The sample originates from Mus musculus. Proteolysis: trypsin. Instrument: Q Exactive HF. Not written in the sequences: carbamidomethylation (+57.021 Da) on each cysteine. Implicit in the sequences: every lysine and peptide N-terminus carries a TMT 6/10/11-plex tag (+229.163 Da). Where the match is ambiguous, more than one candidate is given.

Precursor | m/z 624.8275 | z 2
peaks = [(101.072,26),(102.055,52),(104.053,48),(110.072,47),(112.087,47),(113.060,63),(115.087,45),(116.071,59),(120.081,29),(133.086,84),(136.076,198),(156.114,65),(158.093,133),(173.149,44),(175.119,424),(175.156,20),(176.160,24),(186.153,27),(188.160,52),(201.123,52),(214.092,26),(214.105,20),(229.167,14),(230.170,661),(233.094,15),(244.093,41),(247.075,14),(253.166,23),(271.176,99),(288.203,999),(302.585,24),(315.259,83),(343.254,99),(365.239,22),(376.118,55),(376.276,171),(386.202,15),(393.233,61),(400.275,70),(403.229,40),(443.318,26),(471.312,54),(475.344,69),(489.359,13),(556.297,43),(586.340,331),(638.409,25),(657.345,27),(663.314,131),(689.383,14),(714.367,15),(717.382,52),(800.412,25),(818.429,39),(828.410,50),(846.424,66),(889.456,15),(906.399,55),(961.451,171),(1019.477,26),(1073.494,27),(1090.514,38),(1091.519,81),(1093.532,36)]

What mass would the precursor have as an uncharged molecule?
Neutral mass: 1247.640 Da; formula: (m/z − 1.00728) × 2.

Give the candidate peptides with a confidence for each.
LGADMEDLR, probability 99%

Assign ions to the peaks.
y1 = 175.12, y2 = 288.20, y3 = 403.23, y5 = 663.31, y8 = 906.40, b1 = 343.25, b2 = 400.28, b3 = 471.31, b4 = 586.34, b5 = 717.38, b6 = 846.42, b7 = 961.45, y1-NH3 = 158.09, y2-NH3 = 271.18, y3-NH3 = 386.20, b6-H2O = 828.41, a1 = 315.26, a3 = 443.32, a5 = 689.38, a6 = 818.43, int GAD = 244.09, int DM = 247.08, int DME = 376.12, imm. E = 102.06, imm. M = 104.05, imm. R-NH3 = 112.09, cleaved tag = 230.17

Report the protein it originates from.
Apolipoprotein E (Apoe, P08226), residues 114 to 122.